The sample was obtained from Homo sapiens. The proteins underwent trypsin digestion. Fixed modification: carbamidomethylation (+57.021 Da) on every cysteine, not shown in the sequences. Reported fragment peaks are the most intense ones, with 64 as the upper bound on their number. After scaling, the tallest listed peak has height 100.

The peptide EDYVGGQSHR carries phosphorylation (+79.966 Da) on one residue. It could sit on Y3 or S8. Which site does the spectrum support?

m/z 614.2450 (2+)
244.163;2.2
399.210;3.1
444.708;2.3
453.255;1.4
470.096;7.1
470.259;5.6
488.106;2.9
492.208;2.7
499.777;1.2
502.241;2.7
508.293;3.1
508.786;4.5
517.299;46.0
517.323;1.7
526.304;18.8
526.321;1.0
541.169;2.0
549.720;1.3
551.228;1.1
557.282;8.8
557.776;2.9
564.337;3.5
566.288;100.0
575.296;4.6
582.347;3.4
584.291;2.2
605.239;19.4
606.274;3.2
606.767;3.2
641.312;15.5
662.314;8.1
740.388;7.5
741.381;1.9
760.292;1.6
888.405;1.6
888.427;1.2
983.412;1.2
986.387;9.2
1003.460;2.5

Assigned site Y3: EDY[+79.9663]VGGQSHR. For y3+ at 399.210, b3+ at 488.106 and y6+ at 641.312, Y3 gives a match and placement on S8 gives none.

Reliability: high
Assignments: p-H2O++ = 605.24, y6+ = 641.31, b3-H2O+ = 470.10, y3+ = 399.21, b3+ = 488.11, y8++ = 492.21, y5+ = 584.29, y9++ = 549.72, y8+ = 983.41